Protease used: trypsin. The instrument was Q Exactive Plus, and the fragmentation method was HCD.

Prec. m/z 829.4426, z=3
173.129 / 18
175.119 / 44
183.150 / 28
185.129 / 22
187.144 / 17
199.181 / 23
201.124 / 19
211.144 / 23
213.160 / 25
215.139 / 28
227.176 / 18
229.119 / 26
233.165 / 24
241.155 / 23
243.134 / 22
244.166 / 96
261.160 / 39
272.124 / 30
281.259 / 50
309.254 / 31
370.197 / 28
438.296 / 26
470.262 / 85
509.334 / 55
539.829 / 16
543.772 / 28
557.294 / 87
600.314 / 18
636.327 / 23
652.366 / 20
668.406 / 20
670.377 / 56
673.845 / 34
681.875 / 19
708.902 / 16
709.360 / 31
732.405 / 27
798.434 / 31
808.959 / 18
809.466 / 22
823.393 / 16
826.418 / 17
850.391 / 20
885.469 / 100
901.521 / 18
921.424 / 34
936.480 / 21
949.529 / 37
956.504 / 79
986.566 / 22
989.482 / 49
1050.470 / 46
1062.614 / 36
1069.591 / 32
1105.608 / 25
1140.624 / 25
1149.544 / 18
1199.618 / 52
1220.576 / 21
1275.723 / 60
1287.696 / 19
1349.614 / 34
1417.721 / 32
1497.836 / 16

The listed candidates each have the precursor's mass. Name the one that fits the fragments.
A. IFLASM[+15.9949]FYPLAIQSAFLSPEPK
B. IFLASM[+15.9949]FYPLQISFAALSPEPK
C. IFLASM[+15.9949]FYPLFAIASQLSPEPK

Result: C, IFLASM[+15.9949]FYPLFAIASQLSPEPK. Count of matched b and y ions: 10 for A, 10 for B and 16 for C.

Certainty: 99%
Peak assignments:
173.129 internal LS-CO
183.150 internal PL-CO
185.129 internal LA
201.124 internal LS
211.144 internal PL
233.165 a2
244.166 y2
261.160 b2
470.262 y4
557.294 y5
652.366 y6-H2O
670.377 y6
798.434 y7
826.418 b7
885.469 y8
956.504 y9
989.482 b8
1069.591 y10
1140.624 y11
1199.618 b10
1287.696 y12
1417.721 b12
1497.836 y14